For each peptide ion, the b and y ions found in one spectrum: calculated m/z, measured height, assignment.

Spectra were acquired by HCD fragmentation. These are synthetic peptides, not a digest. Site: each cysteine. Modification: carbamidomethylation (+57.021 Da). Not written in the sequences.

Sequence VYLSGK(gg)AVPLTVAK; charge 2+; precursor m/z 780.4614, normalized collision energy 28
628.403; 100 <y6>
263.139; 60 <b2>
798.508; 55 <y8>
1184.700; 55 <y11>
649.396; 52 <y12²⁺>
1097.668; 38 <y10>
727.471; 30 <y7>
932.520; 29 <b8>
592.854; 28 <y11²⁺>
762.414; 23 <b6>
218.150; 15 <y2>
833.452; 15 <b7>
1297.784; 14 <y12>
376.223; 13 <b3>
730.927; 11 <y13²⁺>
1040.646; 11 <y9>
549.338; 9 <y10²⁺>
147.113; 8 <y1>
317.218; 7 <y3>
463.255; 6 <b4>
520.827; 6 <y9²⁺>
418.266; 5 <y4>
531.350; 4 <y5>

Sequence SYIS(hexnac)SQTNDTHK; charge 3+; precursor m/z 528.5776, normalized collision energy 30
251.103; 100 <b2>
930.428; 33 <y8>
715.337; 29 <y6>
364.187; 19 <b3>
843.396; 13 <y7>
284.172; 12 <y2>
465.717; 12 <y8²⁺>
147.113; 11 <y1>
385.219; 11 <y3>
500.246; 9 <y4>
614.289; 9 <y5>
422.201; 3 <y7²⁺>

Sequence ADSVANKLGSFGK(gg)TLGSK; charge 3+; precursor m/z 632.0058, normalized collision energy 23
761.423; 100 <y14²⁺>
854.473; 56 <y16²⁺>
810.957; 23 <y15²⁺>
725.904; 22 <y13²⁺>
804.457; 17 <y7>
187.071; 15 <b2>
274.103; 10 <b3>
476.267; 9 <y8²⁺>
911.987; 9 <y17²⁺>
1095.579; 7 <y10>
291.166; 6 <y3>
802.426; 6 <b15²⁺>
943.484; 6 <b10>
147.113; 5 <y1>
402.732; 5 <y7²⁺>
505.298; 5 <y5>
668.883; 5 <y12²⁺>
373.172; 4 <b4>
444.209; 4 <b5>
548.293; 4 <y10²⁺>
604.835; 4 <y11²⁺>
747.436; 4 <y6>
874.452; 4 <b17²⁺>
951.526; 4 <y8>
745.884; 3 <b14²⁺>
1038.558; 3 <y9>

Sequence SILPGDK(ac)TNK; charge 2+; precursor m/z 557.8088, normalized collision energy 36
801.410; 100 <y7>
401.209; 91 <y7²⁺>
201.123; 80 <b2>
704.357; 31 <y6>
532.309; 16 <y4>
914.494; 11 <y8>
362.203; 7 <y3>
647.336; 7 <y5>
261.156; 6 <y2>
147.113; 4 <y1>
314.207; 4 <b3>
457.751; 3 <y8²⁺>
514.293; 1 <y9²⁺>

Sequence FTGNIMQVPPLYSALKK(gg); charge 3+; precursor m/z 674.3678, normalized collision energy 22
565.832; 100 <y9²⁺>
891.439; 22 <b8>
660.404; 13 <y5>
823.467; 12 <y6>
1130.657; 11 <y9>
1033.604; 9 <y8>
792.371; 8 <b7>
744.916; 6 <y12²⁺>
533.272; 5 <b5>
573.372; 5 <y4>
412.237; 4 <y6²⁺>
502.335; 4 <y3>
615.366; 4 <y10²⁺>
1198.629; 4 <b11>
261.156; 3 <y1>
664.312; 3 <b6>
886.990; 3 <y15²⁺>
936.551; 3 <y7>
249.123; 2 <b2>
389.251; 2 <y2>
420.188; 2 <b4>
517.306; 2 <y8²⁺>
988.492; 2 <b9>
679.396; 1 <y11²⁺>

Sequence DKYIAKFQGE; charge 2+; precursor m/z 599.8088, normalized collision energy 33
244.129; 100 <b2>
679.341; 93 <y6>
407.193; 92 <b3>
792.425; 66 <y7>
955.488; 51 <y8>
608.304; 48 <y5>
591.314; 30 <b5>
205.082; 21 <y2>
480.209; 21 <y4>
520.277; 21 <b4>
333.140; 17 <y3>
148.060; 15 <y1>
542.295; 15 <y9²⁺>
526.282; 6 <b9²⁺>
719.409; 4 <b6>
866.477; 4 <b7>
497.771; 3 <b8²⁺>
994.536; 1 <b8>
1051.557; 1 <b9>

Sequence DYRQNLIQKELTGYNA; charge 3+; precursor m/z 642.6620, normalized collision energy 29
790.384; 100 <b6>
903.468; 74 <b7>
204.098; 63 <y2>
1031.527; 57 <b8>
677.300; 51 <b5>
780.412; 43 <b13²⁺>
395.696; 38 <b6²⁺>
861.944; 29 <b14²⁺>
701.378; 23 <b11²⁺>
644.836; 22 <b10²⁺>
339.154; 14 <b5²⁺>
918.966; 13 <b15²⁺>
435.199; 11 <b3>
751.902; 10 <b12²⁺>
1023.511; 10 <y9>
563.257; 8 <b4>
452.238; 6 <b7²⁺>
895.452; 6 <y8>
279.098; 5 <b2>
367.161; 3 <y3>
516.267; 3 <b8²⁺>
525.230; 3 <y5>
1159.622; 3 <b9>
580.315; 2 <b9²⁺>
1288.664; 2 <b10>
282.132; 1 <b4²⁺>

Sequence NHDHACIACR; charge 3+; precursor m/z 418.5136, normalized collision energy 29
406.187; 100 <y3>
519.271; 78 <y4>
679.301; 62 <y5>
175.119; 29 <y1>
252.601; 26 <b4²⁺>
750.339; 22 <y6>
504.195; 19 <b4>
335.150; 18 <y2>
368.135; 16 <b6²⁺>
501.716; 15 <y8²⁺>
367.136; 14 <b3>
252.109; 13 <b2>
288.120; 11 <b5²⁺>
575.232; 7 <b5>
340.154; 6 <y5²⁺>
570.245; 5 <y9²⁺>
735.263; 4 <b6>
887.397; 4 <y7>